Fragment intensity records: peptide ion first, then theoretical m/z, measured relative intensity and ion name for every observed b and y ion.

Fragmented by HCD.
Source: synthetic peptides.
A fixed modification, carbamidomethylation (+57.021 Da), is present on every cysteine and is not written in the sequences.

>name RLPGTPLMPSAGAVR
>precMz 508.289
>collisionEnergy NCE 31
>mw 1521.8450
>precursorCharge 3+
peak_mz      I [%]        Annotation
======================================
175.119      5            y_1
311.687      9            b_6++
329.188      34           y_7++
368.229      4            b_7++
394.708      2            y_8++
402.246      6            y_4
473.283      10           y_5
499.776      2            y_10++
525.314      19           b_5
560.315      23           y_6
561.310      2            b_11++
625.340      1            b_13++
657.368      100          y_7
735.451      56           b_7
788.408      13           y_8
866.492      26           b_8
901.492      4            y_9

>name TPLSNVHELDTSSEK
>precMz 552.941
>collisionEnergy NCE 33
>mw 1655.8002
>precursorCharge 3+
peak_mz      I [%]        Annotation
======================================
147.113      47           y_1
199.108      71           b_2
276.155      6            y_2
312.192      5            b_3
363.187      9            y_3
375.201      9            b_7++
439.722      12           b_8++
450.219      11           y_4
523.243      40           y_9++
551.267      35           y_5
553.777      100          b_10++
572.778      10           y_10++
612.335      9            b_6
629.799      13           y_11++
666.294      22           y_6
673.315      75           y_12++
729.857      68           y_13++
778.384      28           y_14++
779.378      37           y_7
1045.480     16           y_9

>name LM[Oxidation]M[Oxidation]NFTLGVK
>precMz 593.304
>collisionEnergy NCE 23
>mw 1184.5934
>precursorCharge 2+
peak_mz      I [%]        Annotation
======================================
147.113      19           y_1
246.181      4            y_2
261.127      43           b_2
303.203      18           y_3
408.162      7            b_3
416.287      10           y_4
463.244      7            y_8++
517.334      14           y_5
522.205      4            b_4
536.762      100          y_9++
664.403      9            y_6
669.273      5            b_5
770.321      4            b_6
778.446      19           y_7
883.405      5            b_7
925.481      91           y_8
940.427      4            b_8
1039.495     8            b_9
1072.517     5            y_9

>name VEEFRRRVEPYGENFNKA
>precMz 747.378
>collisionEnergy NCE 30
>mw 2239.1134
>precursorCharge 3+
peak_mz      I [%]        Annotation
======================================
218.150      25           y_2
229.118      2            b_2
297.156      1            y_5++
332.193      6            y_3
479.261      3            y_4
487.270      3            b_7++
536.804      2            b_8++
593.304      7            y_5
601.325      26           b_9++
661.330      2            b_5
712.352      100          y_12++
731.383      2            b_11++
759.894      2            b_12++
779.368      1            y_7
790.402      3            y_13++
824.416      11           b_13++
881.437      29           b_14++
954.971      20           b_15++
1011.993     37           b_16++
1039.484     6            y_9

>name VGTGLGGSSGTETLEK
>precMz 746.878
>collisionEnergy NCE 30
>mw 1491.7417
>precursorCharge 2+
peak_mz      I [%]        Annotation
======================================
147.113      13           y_1
157.097      6            b_2
258.145      11           b_3
276.155      8            y_2
315.166      10           b_4
389.239      5            y_3
428.250      9            b_5
485.272      3            b_6
490.287      10           y_4
533.257      3            y_11++
589.799      6            y_12++
619.330      3            y_5
668.833      4            y_14++
716.357      7            b_9
720.377      5            y_6
777.399      8            y_7
864.431      14           y_8
951.463      14           y_9
1008.484     26           y_10
1065.506     100          y_11
1178.590     14           y_12
1235.611     15           y_13